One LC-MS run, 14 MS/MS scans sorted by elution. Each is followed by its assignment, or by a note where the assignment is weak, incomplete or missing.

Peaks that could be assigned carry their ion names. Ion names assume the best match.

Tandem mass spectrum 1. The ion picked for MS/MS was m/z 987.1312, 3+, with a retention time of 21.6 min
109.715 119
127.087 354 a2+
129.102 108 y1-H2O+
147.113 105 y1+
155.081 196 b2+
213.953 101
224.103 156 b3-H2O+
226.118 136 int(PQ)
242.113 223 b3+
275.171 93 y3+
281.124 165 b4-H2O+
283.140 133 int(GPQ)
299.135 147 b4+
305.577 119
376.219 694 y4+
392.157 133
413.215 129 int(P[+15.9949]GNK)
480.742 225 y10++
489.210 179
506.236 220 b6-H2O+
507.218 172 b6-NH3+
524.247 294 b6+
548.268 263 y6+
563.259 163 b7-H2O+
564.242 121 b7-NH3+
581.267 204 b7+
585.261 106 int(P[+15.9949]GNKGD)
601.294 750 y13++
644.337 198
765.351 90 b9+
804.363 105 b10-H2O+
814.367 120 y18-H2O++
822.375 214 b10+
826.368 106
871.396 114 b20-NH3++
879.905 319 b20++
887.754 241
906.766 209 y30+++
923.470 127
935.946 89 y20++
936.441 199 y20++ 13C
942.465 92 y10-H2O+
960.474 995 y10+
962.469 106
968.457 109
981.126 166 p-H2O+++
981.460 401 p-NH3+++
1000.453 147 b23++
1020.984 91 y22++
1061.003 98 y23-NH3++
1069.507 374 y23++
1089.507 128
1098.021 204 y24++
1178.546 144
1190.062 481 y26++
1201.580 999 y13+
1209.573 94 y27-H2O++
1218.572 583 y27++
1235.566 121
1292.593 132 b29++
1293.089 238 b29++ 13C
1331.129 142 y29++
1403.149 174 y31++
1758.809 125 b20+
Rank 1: GPSGPQGPSGPP[+15.9949]GPKGNSGEP[+15.9949]GAP[+15.9949]GNKGDTGAK - 70%

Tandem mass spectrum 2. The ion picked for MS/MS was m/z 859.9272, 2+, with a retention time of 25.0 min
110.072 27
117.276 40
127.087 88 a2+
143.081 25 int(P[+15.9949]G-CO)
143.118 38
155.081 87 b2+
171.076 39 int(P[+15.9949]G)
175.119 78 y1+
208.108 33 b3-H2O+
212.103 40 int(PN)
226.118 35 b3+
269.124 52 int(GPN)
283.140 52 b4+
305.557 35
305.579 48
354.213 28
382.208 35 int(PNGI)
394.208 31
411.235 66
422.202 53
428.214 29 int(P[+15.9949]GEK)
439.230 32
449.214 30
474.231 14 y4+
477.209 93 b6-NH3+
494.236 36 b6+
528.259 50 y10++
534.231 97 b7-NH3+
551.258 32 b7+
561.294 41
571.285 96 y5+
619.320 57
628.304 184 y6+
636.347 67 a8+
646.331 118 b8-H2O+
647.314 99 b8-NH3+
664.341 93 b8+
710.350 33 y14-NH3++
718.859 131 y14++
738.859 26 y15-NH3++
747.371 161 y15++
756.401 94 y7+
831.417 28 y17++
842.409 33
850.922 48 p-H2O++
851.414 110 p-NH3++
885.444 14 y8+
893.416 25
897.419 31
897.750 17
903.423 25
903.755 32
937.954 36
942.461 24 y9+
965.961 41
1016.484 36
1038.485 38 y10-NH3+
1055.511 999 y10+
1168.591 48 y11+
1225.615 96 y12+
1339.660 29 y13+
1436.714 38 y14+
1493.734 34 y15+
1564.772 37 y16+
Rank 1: GPAGPNGIP[+15.9949]GEKGPP[+15.9949]GER - 75%

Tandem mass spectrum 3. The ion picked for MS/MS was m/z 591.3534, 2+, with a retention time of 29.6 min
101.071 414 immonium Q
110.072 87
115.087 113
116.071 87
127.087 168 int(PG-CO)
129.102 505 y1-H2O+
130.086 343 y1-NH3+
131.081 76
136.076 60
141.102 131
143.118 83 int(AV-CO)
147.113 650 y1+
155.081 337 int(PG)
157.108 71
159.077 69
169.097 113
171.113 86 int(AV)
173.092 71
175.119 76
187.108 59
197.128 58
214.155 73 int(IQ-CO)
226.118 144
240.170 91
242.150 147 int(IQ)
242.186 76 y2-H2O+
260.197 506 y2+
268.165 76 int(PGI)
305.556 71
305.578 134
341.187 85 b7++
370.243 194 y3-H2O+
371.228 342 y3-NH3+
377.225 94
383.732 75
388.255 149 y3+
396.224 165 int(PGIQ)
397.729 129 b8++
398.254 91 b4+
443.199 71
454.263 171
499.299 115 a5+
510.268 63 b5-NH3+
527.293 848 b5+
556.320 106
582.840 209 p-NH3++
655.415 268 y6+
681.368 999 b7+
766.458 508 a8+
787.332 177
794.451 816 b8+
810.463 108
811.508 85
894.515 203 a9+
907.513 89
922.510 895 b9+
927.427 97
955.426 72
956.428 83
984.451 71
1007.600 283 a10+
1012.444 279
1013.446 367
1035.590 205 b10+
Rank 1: RAVAEPGIQLK - 99%
Order not shown by the fragments: R1-A4, P6-G7

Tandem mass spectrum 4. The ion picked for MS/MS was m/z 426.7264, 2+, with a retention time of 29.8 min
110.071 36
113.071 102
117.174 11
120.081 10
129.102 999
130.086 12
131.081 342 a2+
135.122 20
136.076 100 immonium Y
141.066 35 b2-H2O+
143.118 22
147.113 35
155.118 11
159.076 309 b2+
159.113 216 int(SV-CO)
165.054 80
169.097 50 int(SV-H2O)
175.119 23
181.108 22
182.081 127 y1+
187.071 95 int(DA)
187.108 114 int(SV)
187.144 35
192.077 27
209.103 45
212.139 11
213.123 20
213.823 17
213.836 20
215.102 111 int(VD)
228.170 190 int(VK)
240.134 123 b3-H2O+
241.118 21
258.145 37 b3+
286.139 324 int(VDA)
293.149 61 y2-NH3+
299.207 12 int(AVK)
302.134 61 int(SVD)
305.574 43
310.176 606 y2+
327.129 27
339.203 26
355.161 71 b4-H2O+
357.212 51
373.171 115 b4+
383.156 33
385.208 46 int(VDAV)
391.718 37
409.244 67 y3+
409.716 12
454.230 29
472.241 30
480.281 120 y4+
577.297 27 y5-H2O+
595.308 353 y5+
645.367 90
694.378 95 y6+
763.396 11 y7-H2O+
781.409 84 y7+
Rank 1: ASVDAVKY - 99%
Species: Mus musculus
Order not shown by the fragments: none

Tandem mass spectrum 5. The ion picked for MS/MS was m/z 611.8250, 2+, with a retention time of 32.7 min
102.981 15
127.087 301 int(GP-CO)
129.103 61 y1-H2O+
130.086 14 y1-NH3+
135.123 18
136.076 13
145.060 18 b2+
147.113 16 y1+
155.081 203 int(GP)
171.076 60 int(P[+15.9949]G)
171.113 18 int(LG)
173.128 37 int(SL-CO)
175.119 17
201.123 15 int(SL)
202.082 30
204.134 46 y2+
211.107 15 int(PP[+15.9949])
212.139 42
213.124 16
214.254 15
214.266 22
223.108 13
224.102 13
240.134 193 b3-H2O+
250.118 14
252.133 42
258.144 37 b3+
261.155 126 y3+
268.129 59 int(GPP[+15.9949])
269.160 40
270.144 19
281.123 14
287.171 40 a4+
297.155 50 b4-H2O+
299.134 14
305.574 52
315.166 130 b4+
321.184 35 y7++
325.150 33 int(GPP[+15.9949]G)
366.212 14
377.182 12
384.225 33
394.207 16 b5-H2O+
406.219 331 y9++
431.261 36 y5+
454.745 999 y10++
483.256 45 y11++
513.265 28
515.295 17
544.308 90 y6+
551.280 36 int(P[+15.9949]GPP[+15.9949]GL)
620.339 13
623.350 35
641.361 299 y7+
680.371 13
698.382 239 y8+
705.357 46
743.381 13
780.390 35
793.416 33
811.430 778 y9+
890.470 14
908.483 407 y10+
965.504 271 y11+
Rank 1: GSLGPP[+15.9949]GPP[+15.9949]GLGGK - 75%

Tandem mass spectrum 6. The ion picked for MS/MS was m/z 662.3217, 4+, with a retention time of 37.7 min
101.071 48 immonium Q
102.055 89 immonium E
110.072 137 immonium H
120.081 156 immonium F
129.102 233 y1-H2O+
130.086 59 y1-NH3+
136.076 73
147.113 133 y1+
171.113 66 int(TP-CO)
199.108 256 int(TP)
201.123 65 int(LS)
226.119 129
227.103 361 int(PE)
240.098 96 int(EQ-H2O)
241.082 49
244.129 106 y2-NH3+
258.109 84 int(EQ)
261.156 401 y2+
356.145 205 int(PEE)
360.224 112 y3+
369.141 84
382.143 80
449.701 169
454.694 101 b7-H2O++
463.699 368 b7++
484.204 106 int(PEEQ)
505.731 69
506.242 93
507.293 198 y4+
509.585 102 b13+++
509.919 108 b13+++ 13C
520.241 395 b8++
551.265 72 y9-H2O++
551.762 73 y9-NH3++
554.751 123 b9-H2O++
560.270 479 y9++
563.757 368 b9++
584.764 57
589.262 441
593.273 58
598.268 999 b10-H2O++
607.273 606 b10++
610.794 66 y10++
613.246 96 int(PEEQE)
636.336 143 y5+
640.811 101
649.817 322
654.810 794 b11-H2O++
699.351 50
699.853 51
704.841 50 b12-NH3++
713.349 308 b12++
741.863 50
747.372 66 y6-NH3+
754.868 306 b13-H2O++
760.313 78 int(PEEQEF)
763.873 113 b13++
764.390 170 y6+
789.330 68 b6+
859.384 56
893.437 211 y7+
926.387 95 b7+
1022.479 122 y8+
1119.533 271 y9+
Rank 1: C[+57.0215]REQQSHLSSIVTPEEQEFVNK picked at isotope +1 - 99%
Species: Mus musculus
Order not shown by the fragments: C1-S6, I11-V12

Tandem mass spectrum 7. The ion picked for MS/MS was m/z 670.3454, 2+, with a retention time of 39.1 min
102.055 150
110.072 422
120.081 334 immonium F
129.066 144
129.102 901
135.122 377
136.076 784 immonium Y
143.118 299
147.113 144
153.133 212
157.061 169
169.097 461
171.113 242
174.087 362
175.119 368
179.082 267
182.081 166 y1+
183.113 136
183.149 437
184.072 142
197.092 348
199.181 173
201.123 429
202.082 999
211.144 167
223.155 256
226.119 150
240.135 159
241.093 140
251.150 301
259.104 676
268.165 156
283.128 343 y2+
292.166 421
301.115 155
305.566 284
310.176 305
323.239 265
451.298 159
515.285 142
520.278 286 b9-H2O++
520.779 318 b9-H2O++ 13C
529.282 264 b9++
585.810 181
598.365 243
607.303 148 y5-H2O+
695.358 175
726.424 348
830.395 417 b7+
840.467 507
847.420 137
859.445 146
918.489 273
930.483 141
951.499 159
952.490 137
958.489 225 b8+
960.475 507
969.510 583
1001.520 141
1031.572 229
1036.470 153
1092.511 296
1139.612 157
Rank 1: RPWFAGDKVTY - 45%

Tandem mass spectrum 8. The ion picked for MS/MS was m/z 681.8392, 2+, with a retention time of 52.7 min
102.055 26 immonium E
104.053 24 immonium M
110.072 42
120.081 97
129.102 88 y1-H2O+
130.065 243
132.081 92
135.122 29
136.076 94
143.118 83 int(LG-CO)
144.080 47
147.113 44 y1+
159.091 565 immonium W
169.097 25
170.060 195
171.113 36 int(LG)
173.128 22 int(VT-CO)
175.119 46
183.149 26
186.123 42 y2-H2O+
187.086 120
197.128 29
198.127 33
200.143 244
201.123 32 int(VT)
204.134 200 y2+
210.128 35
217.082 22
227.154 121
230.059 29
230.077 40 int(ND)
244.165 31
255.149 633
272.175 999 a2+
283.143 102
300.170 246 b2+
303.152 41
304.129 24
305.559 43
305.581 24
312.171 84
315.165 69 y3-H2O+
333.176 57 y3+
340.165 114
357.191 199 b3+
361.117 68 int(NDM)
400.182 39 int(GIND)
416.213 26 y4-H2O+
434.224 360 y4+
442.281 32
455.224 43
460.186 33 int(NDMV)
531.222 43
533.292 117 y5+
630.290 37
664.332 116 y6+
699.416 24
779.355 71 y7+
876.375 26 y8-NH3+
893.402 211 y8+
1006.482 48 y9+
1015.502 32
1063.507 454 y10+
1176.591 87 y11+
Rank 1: WLGINDMVTEGK - 99%
Species: Mus musculus
Order not shown by the fragments: none

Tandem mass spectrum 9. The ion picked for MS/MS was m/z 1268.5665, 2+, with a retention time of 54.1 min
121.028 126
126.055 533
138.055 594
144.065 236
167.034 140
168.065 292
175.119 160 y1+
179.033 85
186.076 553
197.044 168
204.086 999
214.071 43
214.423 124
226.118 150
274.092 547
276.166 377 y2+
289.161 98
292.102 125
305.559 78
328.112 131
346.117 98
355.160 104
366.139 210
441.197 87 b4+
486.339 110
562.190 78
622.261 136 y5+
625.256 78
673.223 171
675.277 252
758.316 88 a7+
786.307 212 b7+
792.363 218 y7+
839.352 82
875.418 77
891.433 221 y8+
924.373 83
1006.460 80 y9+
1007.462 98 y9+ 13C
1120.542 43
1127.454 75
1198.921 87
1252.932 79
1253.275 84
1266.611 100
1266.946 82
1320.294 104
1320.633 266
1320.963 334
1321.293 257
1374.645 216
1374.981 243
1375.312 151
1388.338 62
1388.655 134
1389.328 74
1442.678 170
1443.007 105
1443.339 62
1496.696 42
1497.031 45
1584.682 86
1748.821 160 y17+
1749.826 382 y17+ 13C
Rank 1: LPDDC[+57.0215]GQPGGGPTYLDVGLC[+57.0215]ADTR picked at isotope +2 - 90%
Species: Mus musculus
Order not shown by the fragments: L1-D4, C5-Q7, P8-L15, G18-L19, C20-D22

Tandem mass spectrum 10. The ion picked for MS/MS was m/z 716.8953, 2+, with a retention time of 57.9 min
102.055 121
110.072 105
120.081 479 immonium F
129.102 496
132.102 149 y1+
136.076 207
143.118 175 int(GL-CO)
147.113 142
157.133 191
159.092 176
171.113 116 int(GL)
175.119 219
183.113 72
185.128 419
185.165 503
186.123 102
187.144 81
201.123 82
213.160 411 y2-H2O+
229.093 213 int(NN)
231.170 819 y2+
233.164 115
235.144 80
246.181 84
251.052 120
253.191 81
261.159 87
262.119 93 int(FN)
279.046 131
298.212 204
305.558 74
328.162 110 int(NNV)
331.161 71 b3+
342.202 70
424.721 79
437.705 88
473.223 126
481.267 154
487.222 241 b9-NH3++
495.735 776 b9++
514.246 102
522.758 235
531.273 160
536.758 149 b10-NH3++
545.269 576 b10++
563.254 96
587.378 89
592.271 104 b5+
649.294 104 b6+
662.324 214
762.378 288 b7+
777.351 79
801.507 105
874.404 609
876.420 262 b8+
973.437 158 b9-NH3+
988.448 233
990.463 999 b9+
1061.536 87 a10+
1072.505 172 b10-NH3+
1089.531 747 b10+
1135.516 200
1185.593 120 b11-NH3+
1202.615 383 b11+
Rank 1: KSDFNGLNNVLVI - 99%
Species: Mus musculus
Order not shown by the fragments: K1-D3, F4-N5

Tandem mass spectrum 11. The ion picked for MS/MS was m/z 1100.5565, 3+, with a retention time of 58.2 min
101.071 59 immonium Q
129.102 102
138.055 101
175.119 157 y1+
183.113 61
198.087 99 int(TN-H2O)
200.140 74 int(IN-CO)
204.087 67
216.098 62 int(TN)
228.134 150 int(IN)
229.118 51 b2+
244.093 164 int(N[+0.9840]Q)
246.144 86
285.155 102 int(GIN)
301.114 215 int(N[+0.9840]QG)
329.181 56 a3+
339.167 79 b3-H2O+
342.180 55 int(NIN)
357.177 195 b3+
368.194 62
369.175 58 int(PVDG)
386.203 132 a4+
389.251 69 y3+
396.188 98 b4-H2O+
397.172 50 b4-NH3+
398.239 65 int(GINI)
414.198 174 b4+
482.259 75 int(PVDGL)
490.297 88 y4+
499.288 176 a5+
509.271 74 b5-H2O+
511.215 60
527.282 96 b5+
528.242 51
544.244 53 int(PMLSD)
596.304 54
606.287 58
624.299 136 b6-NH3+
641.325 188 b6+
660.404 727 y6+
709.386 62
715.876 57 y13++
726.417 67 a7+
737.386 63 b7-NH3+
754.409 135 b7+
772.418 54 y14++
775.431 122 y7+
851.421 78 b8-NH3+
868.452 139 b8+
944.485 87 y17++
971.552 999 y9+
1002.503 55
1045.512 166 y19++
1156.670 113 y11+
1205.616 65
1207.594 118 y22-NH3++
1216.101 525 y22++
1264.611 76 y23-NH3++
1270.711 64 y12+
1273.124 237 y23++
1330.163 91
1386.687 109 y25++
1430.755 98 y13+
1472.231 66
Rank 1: LN[+0.9840]QGININPMLSDETNLC[+57.0215]NGKPVDGLTTLR picked at isotope +1 - 75% / LNQ[+0.9840]GININPMLSDETNLC[+57.0215]NGKPVDGLTTLR picked at isotope +1 - 15%
Species: Mus musculus

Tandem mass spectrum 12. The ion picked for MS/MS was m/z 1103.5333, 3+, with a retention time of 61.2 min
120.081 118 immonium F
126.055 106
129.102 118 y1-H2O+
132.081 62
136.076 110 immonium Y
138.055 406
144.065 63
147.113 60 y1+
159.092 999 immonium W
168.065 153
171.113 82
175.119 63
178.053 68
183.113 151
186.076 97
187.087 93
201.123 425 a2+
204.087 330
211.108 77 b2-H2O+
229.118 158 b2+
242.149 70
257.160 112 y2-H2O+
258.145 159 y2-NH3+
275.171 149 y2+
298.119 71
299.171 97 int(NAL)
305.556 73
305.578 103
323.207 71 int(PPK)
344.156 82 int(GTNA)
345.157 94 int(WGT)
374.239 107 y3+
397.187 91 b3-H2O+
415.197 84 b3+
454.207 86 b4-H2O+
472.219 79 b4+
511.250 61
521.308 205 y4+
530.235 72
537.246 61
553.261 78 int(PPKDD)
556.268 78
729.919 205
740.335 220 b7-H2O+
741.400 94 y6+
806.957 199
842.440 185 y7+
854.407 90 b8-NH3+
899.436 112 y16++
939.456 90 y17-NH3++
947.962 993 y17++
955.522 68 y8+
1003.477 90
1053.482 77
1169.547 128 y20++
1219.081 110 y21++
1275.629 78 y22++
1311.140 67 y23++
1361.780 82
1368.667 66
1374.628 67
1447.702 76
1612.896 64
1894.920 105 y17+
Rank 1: EVWGTNALVEWQPPKDDGNSEITGYFVQK picked at isotope +1 - 55% / EVWGTN[+0.9840]ALVEWQPPKDDGNSEITGYFVQK - 35%
Species: Mus musculus

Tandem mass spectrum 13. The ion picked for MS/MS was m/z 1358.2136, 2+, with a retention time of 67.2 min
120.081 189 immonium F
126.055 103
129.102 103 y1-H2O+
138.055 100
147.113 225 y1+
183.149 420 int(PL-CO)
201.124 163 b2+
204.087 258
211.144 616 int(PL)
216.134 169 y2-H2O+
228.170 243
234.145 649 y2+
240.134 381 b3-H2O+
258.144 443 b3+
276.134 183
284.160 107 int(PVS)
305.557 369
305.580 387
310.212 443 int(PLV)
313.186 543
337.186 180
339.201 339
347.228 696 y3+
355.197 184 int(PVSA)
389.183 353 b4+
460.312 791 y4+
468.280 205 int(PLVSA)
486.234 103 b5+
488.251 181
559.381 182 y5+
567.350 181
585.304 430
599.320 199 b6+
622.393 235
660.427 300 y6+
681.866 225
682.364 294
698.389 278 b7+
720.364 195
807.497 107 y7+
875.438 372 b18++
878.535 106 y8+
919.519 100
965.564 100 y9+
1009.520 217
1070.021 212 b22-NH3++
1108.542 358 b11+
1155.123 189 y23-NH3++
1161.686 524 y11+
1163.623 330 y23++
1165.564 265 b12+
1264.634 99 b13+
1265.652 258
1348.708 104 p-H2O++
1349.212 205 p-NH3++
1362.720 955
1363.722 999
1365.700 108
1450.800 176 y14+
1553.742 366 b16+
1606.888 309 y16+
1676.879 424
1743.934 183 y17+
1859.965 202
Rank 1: LSGMPLVSAN[+0.9840]HGVTGMPVSAFTVILSK picked at isotope +1 - 90%
Species: Mus musculus
Order not shown by the fragments: L1-S2, S8-N10, T14-M16, P17-V18

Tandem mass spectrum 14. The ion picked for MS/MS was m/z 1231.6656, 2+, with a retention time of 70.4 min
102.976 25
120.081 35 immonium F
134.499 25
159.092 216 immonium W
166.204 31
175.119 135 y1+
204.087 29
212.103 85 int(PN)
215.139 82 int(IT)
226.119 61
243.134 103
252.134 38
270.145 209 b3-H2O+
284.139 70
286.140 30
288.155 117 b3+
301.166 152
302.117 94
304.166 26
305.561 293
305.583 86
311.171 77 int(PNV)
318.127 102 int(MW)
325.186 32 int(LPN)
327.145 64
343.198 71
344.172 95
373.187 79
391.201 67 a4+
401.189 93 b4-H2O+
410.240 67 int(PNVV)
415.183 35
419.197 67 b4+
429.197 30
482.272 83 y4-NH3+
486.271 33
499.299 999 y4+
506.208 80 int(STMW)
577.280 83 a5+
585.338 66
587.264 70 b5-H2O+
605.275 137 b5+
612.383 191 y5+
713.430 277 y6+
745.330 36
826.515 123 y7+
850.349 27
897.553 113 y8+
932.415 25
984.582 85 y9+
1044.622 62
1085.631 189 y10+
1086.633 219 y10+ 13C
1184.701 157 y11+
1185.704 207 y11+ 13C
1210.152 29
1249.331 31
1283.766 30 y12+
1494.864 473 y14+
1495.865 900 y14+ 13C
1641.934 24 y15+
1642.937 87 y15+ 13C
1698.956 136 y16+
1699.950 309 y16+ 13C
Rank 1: VSTMWRGFPNVVTSAITLPNIR picked at isotope +3 - 99%
Species: Mus musculus
Order not shown by the fragments: V1-T3, P9-N10, P19-I21

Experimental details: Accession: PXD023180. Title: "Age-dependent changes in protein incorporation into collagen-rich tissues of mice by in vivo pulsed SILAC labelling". This sample is of Mus musculus origin. The sample: treatment: pulsed SILAC heavy lysine diet. Digestion: trypsin. Ions fragmented via HCD.